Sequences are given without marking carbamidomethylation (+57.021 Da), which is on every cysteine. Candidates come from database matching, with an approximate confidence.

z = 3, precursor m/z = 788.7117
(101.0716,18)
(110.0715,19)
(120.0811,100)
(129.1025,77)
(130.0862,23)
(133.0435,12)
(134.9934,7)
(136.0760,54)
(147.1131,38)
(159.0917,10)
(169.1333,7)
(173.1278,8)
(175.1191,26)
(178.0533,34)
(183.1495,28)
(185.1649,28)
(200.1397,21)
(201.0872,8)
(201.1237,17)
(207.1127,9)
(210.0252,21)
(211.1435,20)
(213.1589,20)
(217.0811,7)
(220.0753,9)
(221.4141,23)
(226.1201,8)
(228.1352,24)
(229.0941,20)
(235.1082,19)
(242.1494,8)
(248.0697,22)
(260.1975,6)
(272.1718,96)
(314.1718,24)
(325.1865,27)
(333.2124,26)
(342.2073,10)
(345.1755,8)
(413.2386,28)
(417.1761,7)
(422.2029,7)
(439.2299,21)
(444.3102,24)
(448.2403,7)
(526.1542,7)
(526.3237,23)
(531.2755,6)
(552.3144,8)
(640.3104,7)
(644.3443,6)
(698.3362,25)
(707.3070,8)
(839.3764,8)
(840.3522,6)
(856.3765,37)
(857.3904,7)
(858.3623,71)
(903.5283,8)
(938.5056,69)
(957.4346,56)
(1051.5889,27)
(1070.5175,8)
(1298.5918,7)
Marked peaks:
m/z 147.1131: y1
m/z 333.2124: y3
m/z 448.2403: y4
m/z 698.3362: y6
m/z 858.3623: y7
m/z 957.4346: y8
m/z 1070.5175: y9
m/z 1298.5918: y11
m/z 217.0811: b2
m/z 345.1755: b3
m/z 856.3765: b7
m/z 129.1025: y1-18
m/z 130.0862: y1-17
m/z 840.3522: y7-18
m/z 325.1865: PLN internal
m/z 439.2299: PLNN internal
m/z 552.3144: PLNNL internal
m/z 120.0811: imm F
m/z 133.0435: imm C(cam)
m/z 136.0760: imm Y
Likeliest peptide: TDKNYSFPLNNLVCSYDSVK
Estimated probability: 99%
Modifications: only the fixed ones
Elemental formula: C104H158N26O35S
Precursor mass error: +1.2 ppm
Matched intensity: 43%
From protein: Deubiquitinating protein VCPIP1 (VCPIP1, Q96JH7)
Position in protein: 504-523
Measured neutral mass: 2363.113 Da
Stretches of unproven order: T1-D2, N4-F7, P8-L9, S15-Y16, S18-V19

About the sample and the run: In terms of species, the sample is from Homo sapiens. Conditions of this sample: material: colon tissue; method: LC-MS/MS, Q Exactive HF. The digesting enzyme was trypsin. MS/MS fragmentation: HCD.